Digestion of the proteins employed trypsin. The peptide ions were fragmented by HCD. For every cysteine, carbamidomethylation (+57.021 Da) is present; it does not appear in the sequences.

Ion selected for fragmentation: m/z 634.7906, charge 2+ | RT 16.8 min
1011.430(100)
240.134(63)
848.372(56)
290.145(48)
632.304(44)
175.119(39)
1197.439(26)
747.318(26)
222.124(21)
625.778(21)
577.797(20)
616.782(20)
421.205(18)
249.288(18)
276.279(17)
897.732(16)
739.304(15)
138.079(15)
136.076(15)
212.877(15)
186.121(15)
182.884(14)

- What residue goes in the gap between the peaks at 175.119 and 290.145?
  gap=115.026; residue=aspartate (D); residue mass=115.027

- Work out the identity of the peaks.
  Y immonium 136.076, y_1 175.119, b_2-H2O 240.134, y_2 290.145, b_3 421.205, prec-H2O^2+ 625.778, y_5 632.304, y_6 747.318, y_7 848.372, y_8 1011.430

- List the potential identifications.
  EKYTDNLDDR (prob. 99%)

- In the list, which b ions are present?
  b3.

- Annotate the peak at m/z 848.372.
  At m/z 848.372: y_7, corresponding to the last 7 residues (TDNLDDR), charge 1+.